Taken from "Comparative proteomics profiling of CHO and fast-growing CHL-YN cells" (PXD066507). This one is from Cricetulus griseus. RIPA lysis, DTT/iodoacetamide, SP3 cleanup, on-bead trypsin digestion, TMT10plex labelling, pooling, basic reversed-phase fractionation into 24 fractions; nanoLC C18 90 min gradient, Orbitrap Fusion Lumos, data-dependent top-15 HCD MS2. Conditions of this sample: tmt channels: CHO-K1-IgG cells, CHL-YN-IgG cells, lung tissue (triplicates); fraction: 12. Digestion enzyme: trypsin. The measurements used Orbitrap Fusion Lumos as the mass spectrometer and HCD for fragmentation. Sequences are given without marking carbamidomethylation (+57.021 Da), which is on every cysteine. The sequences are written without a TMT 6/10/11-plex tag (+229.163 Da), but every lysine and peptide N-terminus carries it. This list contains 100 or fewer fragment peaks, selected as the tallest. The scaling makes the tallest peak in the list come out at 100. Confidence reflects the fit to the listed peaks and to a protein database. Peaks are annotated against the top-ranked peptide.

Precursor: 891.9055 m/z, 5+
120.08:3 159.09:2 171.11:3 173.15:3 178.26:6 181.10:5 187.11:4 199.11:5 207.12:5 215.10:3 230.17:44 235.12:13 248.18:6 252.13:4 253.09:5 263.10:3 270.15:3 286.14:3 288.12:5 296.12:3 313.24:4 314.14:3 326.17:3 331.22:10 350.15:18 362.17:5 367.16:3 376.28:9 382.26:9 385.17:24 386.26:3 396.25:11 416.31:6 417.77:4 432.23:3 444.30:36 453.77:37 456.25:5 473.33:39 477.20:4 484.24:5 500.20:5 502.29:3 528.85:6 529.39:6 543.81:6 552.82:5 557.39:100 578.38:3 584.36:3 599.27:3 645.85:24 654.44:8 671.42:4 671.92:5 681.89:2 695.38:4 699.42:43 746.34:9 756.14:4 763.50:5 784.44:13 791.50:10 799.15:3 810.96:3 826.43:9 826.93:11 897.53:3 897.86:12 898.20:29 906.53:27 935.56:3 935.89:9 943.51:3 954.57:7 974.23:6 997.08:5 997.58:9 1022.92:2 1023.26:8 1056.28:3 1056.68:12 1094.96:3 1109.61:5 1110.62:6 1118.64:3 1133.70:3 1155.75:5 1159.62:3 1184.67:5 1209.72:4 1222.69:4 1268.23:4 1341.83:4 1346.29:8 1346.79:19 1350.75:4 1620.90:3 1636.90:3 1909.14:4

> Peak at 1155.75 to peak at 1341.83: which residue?
Subtraction gives 186.08, which matches the residue mass of tryptophan (W) (186.08).

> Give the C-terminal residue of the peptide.
K = lysine.

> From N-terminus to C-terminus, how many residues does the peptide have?
31 residues in total.

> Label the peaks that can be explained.
376.28 = y(1)+ +K | 473.33 = y(2)+ +P | 699.42 = y(4)+ +PE | 1056.68 = y(5)+ +K | 528.85 = y(5)++ | 1155.75 = y(6)+ +V | 578.38 = y(6)++ | 1341.83 = y(7)+ +W | 671.42 = y(7)++ | 954.57 = y(12)++ | 1346.29 = y(17)++ | 897.86 = y(17)+++ | 935.56 = y(18)+++ +I | 1022.92 = y(20)+++ +FD | 331.22 = b(1)+ +T | 444.30 = b(2)+ +I | 557.39 = b(3)+ +L | 654.44 = b(4)+ +P | 791.50 = b(5)+ +H | 396.25 = b(5)++ | 906.53 = b(6)+ +D | 453.77 = b(6)++ | 502.29 = b(7)++ +P | 552.82 = b(8)++ +T | 645.85 = b(10)++ +AD | 695.38 = b(11)++ +V | 826.43 = b(13)++ +FD | 584.36 = y(3)-H2O+ | 897.53 = y(11)-NH3++ | 543.81 = b(8)-H2O++ | 416.31 = a(2)+ | 529.39 = a(3)+ | 763.50 = a(5)+ | 171.11 = int(PT-CO) | 181.10 = int(PT-H2O) | 187.11 = int(DV-CO) | 199.11 = int(PT) | 207.12 = int(PH-CO) | 215.10 = int(DV) | 235.12 = int(PH) | 252.13 = int(PTA-H2O) | 253.09 = int(HD) | 263.10 = int(FD) | 270.15 = int(PTA) | 286.14 = int(ADV) | 288.12 = int(TAD) | 296.12 = int(DPT-H2O) | 314.14 = int(DPT) | 326.17 = int(DIP) | 350.15 = int(PHD) | 362.17 = int(DVF) | 385.17 = int(DPTA) | 477.20 = int(DVFD) | 484.24 = int(PTADV) | 784.44 = int(PAEEK) | 120.08 = immonium F | 159.09 = immonium W | 230.17 = tag ion | 671.92 = y(7)++ iso1 | 826.93 = b(13)++ iso1 | 898.20 = y(17)+++ iso1 | 935.89 = y(18)+++ iso1 | 1023.26 = y(20)+++ iso1 | 1346.79 = y(17)++ iso1

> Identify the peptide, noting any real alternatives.
TILPHDPTADVFDIPAEEKPVEIQWVKPEPK (high, 99%)